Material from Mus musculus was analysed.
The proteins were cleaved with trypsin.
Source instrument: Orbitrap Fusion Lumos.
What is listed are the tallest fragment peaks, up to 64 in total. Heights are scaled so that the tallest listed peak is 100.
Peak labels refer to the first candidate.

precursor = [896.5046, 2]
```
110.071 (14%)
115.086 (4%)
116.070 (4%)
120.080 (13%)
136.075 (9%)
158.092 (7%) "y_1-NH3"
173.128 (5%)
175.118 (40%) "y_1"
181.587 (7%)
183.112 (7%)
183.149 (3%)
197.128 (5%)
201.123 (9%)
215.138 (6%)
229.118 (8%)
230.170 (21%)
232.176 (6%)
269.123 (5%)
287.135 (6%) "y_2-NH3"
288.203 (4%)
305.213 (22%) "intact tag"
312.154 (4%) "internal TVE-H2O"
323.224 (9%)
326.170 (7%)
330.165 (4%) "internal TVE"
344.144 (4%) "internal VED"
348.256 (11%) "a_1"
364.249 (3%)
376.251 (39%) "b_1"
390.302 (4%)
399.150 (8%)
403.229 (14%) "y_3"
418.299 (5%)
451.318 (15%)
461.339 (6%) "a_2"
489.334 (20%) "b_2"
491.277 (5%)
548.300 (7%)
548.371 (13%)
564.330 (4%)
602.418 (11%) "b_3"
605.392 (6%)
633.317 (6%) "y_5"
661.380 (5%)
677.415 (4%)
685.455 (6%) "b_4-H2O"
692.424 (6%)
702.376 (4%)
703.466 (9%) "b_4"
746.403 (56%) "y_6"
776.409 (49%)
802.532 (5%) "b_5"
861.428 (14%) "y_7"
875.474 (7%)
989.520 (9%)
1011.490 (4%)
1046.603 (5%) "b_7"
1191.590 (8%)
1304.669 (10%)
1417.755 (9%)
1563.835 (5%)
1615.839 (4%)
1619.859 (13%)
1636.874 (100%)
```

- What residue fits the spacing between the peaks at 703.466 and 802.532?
  The peaks are 99.066 apart, matching valine (V) with residue mass 99.068.

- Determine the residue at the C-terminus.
  R, arginine.

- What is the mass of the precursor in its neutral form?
  1790.995 Da. Working: subtract the proton mass 1.00728 from the m/z, then multiply by 2.

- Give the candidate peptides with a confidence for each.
  #1 (tmtpro)-AILTVEDLTEVER (prob. 99%)